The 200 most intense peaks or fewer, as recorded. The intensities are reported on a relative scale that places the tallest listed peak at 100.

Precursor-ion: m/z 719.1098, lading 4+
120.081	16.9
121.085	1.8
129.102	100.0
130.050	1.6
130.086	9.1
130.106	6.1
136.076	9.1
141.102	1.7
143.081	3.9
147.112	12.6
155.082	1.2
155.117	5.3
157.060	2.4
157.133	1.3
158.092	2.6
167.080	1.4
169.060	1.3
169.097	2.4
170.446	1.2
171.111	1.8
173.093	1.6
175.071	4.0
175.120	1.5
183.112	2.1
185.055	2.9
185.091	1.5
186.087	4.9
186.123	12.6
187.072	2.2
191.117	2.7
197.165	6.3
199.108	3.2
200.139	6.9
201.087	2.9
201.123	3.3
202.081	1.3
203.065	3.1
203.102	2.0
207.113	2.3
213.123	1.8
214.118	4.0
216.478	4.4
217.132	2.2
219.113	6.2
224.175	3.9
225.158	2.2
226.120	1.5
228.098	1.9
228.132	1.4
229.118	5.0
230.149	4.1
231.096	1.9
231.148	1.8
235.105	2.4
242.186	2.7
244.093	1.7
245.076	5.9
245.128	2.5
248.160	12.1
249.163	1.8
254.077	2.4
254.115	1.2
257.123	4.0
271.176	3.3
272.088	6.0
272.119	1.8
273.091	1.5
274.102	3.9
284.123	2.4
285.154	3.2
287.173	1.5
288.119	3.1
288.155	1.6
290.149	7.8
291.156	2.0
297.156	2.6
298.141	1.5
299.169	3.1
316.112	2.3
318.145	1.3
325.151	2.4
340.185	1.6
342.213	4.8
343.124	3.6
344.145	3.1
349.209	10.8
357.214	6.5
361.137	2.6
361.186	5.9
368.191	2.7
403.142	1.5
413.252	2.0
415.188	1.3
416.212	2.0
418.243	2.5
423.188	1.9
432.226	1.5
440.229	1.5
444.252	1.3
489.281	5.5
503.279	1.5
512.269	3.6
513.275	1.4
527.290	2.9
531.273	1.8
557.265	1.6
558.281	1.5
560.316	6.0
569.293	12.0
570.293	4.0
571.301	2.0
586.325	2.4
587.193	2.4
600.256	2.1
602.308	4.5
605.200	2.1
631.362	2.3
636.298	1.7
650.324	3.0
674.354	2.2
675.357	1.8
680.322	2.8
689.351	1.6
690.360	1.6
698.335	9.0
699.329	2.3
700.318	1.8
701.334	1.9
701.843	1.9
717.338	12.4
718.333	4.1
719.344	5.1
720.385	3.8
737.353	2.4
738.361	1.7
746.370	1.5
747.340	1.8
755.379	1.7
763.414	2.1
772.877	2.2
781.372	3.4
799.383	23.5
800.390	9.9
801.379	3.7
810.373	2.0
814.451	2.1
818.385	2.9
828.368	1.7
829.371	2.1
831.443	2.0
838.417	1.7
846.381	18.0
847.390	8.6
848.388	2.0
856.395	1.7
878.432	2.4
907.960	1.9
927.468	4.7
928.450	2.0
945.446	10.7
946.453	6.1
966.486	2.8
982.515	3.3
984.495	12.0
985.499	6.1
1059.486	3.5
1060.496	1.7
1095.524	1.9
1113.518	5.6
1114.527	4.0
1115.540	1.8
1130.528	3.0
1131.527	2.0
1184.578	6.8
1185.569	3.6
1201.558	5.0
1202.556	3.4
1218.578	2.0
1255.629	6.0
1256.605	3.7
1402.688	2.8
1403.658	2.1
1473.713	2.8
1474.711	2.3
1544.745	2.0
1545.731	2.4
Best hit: KLDSSADEVNAAKAAFAAEGKTEGYTTK
Estimated confidence: 99%
Other candidates: none found
Chemical formula: C123H197N33O46
Monoisotopic mass: 2872.4090 Da
Error: +0.4 ppm
Intensity explained: 75%
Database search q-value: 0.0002
Order not fixed by the main ion series: K1-L2
Fragment ions: {"129.10": "y1-H2O", "799.38": "y7", "846.38": "b8", "120.08": "imm(F)", "147.11": "y1", "186.12": "GK internal", "717.34": "b7", "248.16": "y2", "569.29": "y5", "984.50": "y9", "349.21": "y3", "945.45": "b9", "800.39": "y7 isotope", "136.08": "imm(Y)", "130.09": "y1-NH3", "698.34": "y6", "847.39": "b8 isotope", "290.15": "AAF internal", "200.14": "AK internal", "1184.58": "y11", "357.21": "b3", "219.11": "AF internal", "985.50": "y9 isotope", "946.45": "b9 isotope", "130.11": "y1-H2O isotope", "1255.63": "y12", "245.08": "DE internal", "361.19": "AAFA internal", "1113.52": "b11-NH3", "1201.56": "b12", "229.12": "LD internal", "186.09": "NA internal", "342.21": "AAKA internal", "927.47": "y8", "602.31": "b6", "230.15": "y2-H2O", "175.07": "SS internal", "214.12": "VN internal", "570.29": "y5 isotope", "1114.53": "b11-NH3 isotope", "257.12": "NAA internal", "224.18": "b2-H2O", "143.08": "AA internal", "274.10": "SAD internal", "801.38": "b16-NH3 2+", "512.27": "y4", "1059.49": "b10", "781.37": "y7-H2O", "1202.56": "b12 isotope", "271.18": "AAK internal", "201.12": "LD-CO internal", "285.15": "y5 2+", "288.12": "TEG internal", "203.07": "DS internal", "344.15": "DEV internal", "1130.53": "b11", "201.09": "AE internal", "818.39": "a8", "185.06": "DS-H2O internal", "1473.71": "y14", "966.49": "y9-H2O", "1402.69": "y13", "680.32": "y6-H2O", "242.19": "b2", "191.12": "AF-CO internal", "158.09": "NA-CO internal", "361.14": "DSSA internal", "418.24": "KAAF internal", "737.35": "y14 2+", "157.06": "SS-H2O internal", "699.33": "b7-H2O", "316.11": "ADE internal", "1474.71": "y14 isotope", "187.07": "AD internal", "225.16": "b2-NH3", "772.88": "y15 2+", "829.37": "b8-NH3", "291.16": "AAF internal isotope", "1544.75": "y15", "848.39": "b8 2nd isotope", "1131.53": "b11 isotope", "203.10": "TT internal", "571.30": "y5 2nd isotope", "416.21": "EGKT internal", "1095.52": "y10-H2O", "231.10": "TE internal", "423.19": "GYTT internal", "907.96": "y18 2+", "249.16": "y2 isotope", "121.09": "imm(F) isotope", "531.27": "b5", "1115.54": "b11-NH3 2nd isotope", "700.32": "b7-NH3", "828.37": "b8-H2O", "1060.50": "b10 isotope", "340.19": "b3-NH3", "173.09": "AE-CO internal", "557.27": "y10 2+", "185.09": "TT-H2O internal", "287.17": "GKT internal", "503.28": "a5", "558.28": "y16 3+", "403.14": "SADE internal", "513.28": "y4 isotope", "415.19": "b8-NH3 2+", "444.25": "b4"}

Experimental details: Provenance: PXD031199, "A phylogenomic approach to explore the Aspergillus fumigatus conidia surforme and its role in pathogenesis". Recorded for this sample: material: conidial surface peptides (trypsin shaving); medium: potato dextrose agar. Digestion was done with trypsin. The instrument in this experiment was Q Exactive HF.